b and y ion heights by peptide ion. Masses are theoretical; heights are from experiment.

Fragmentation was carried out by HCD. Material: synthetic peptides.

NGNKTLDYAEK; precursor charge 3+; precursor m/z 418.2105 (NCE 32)
147.113 : 66 [y1]
172.072 : 7 [b2]
255.632 : 12 [y4²⁺]
276.155 : 45 [y2]
286.115 : 3 [b3]
313.145 : 2 [y5²⁺]
347.193 : 100 [y3]
414.210 : 3 [b4]
484.258 : 7 [y8²⁺]
510.256 : 90 [y4]
515.257 : 18 [b5]
625.283 : 75 [y5]
738.367 : 24 [y6]
743.368 : 5 [b7]
839.415 : 28 [y7]
967.509 : 5 [y8]

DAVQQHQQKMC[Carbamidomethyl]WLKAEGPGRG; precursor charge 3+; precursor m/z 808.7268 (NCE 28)
187.071 : 3 [b2]
286.140 : 3 [b3]
443.236 : 5 [y5]
643.316 : 8 [y7]
771.411 : 8 [y8]
809.403 : 100 [y14²⁺]
891.432 : 3 [b14²⁺]
941.962 : 8 [y16²⁺]
1005.991 : 3 [y17²⁺]

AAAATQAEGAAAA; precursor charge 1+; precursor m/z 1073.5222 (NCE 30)
214.119 : 54 [b3]
285.156 : 62 [b4]
386.203 : 50 [b5]
514.262 : 98 [b6]
585.299 : 100 [b7]
714.342 : 43 [b8]
771.363 : 96 [b9]
842.400 : 89 [b10]
913.437 : 39 [b11]

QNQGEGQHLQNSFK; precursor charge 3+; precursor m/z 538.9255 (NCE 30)
147.113 : 24 [y1]
243.109 : 23 [b2]
294.181 : 12 [y2]
371.167 : 3 [b3]
381.213 : 10 [y3]
437.233 : 41 [y7²⁺]
495.256 : 17 [y4]
501.262 : 2 [y8²⁺]
529.773 : 83 [y9²⁺]
594.294 : 20 [y10²⁺]
622.805 : 100 [y11²⁺]
623.315 : 84 [y5]
661.298 : 2 [b12²⁺]
686.834 : 12 [y12²⁺]
734.832 : 2 [b13²⁺]
736.399 : 36 [y6]
743.855 : 13 [y13²⁺]
873.458 : 22 [y7]
1058.538 : 4 [y9]
1244.602 : 2 [y11]

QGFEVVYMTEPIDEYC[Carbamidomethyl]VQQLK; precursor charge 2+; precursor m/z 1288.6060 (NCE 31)
147.113 : 14 [y1]
186.087 : 12 [b2]
260.197 : 8 [y2]
333.156 : 38 [b3]
462.198 : 40 [b4]
516.314 : 14 [y4]
561.267 : 52 [b5]
660.335 : 22 [b6]
775.413 : 16 [y6]
938.476 : 24 [y7]
954.439 : 10 [b8]
1067.519 : 14 [y8]
1182.546 : 18 [y9]
1392.683 : 100 [y11]
1394.666 : 22 [b12]
1521.725 : 20 [y12]
1622.773 : 34 [y13]
1753.813 : 16 [y14]
1916.877 : 28 [y15]

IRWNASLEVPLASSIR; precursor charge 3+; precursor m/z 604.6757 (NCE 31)
175.119 : 3 [y1]
270.192 : 1 [b2]
364.696 : 2 [b6²⁺]
372.224 : 33 [y7²⁺]
375.235 : 2 [y3]
421.238 : 2 [b7²⁺]
421.758 : 2 [y8²⁺]
462.267 : 7 [y4]
485.759 : 3 [b8²⁺]
533.304 : 26 [y5]
570.315 : 1 [b4]
641.352 : 4 [b5]
646.388 : 14 [y6]
728.384 : 12 [b6]
743.441 : 100 [y7]
819.454 : 2 [b15²⁺]
841.468 : 13 [b7]
970.510 : 56 [b8]
1069.579 : 16 [b9]

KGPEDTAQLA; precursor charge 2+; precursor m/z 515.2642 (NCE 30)
203.139 : 27 [y2]
314.650 : 2 [b6²⁺]
350.169 : 7 [b7²⁺]
412.219 : 3 [b4]
414.198 : 6 [b8²⁺]
470.740 : 1 [b9²⁺]
527.246 : 3 [b5]
628.294 : 11 [b6]
699.331 : 34 [b7]
827.389 : 100 [b8]
940.473 : 3 [b9]